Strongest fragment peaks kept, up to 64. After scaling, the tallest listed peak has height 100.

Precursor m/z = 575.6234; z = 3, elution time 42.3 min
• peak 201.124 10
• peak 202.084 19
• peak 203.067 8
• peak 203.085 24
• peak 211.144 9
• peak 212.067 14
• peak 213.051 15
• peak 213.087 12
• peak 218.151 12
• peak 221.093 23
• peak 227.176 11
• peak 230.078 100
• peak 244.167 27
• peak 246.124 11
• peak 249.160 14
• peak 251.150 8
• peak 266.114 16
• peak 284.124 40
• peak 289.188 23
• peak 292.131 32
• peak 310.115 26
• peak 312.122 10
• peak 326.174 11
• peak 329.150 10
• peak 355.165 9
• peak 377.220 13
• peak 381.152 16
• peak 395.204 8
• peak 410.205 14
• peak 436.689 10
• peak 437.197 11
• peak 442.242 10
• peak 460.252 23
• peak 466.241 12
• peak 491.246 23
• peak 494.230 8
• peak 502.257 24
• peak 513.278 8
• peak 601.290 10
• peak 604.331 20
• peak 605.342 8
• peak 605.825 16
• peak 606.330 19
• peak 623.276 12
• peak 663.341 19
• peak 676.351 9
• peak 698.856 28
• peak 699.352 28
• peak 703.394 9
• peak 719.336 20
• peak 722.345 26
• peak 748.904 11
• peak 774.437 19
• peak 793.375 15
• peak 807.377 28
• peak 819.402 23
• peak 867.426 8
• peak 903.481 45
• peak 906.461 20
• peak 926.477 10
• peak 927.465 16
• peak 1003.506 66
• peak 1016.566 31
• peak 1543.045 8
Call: DNVAN(+0.98)GHIEAVLSDAAK
Chance of being right: 0.98
Mods: deamidation on N5; Precursor mass error: +6.2 ppm; Share of listed intensity explained: 44%; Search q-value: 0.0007; Protein: Apolipophorin isoform X1 (LOC113521068, A0A6J1X726); Location: 1558-1574; Neutral mass: 1723.848 Da
Annotated peaks:
• peak 201.124 10 = y2-NH3
• peak 202.084 19 = a2
• peak 203.067 8 = none
• peak 203.085 24 = none
• peak 211.144 9 = none
• peak 212.067 14 = b2-H2O
• peak 213.051 15 = b2-NH3
• peak 213.087 12 = none
• peak 218.151 12 = y2
• peak 221.093 23 = none
• peak 227.176 11 = none
• peak 230.078 100 = b2
• peak 244.167 27 = none
• peak 246.124 11 = none
• peak 249.160 14 = none
• peak 251.150 8 = none
• peak 266.114 16 = none
• peak 284.124 40 = none
• peak 289.188 23 = y3
• peak 292.131 32 = none
• peak 310.115 26 = internal N(+0.98)GH
• peak 312.122 10 = b3-NH3
• peak 326.174 11 = none
• peak 329.150 10 = b3
• peak 355.165 9 = none
• peak 377.220 13 = none
• peak 381.152 16 = internal AN(+0.98)GH
• peak 395.204 8 = none
• peak 410.205 14 = none
• peak 436.689 10 = none
• peak 437.197 11 = none
• peak 442.242 10 = none
• peak 460.252 23 = none
• peak 466.241 12 = y14+++
• peak 491.246 23 = y5
• peak 494.230 8 = none
• peak 502.257 24 = none
• peak 513.278 8 = none
• peak 601.290 10 = none
• peak 604.331 20 = y6
• peak 605.342 8 = none
• peak 605.825 16 = y12++
• peak 606.330 19 = y12++ 13C
• peak 623.276 12 = none
• peak 663.341 19 = y13++
• peak 676.351 9 = none
• peak 698.856 28 = y14++
• peak 699.352 28 = y14++ 13C
• peak 703.394 9 = y7
• peak 719.336 20 = none
• peak 722.345 26 = none
• peak 748.904 11 = none
• peak 774.437 19 = y8
• peak 793.375 15 = none
• peak 807.377 28 = none
• peak 819.402 23 = none
• peak 867.426 8 = none
• peak 903.481 45 = y9
• peak 906.461 20 = none
• peak 926.477 10 = none
• peak 927.465 16 = none
• peak 1003.506 66 = none
• peak 1016.566 31 = y10
• peak 1543.045 8 = none

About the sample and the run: Origin (species): Galleria mellonella. Protein cleavage by trypsin. Spectra from Q Exactive HF.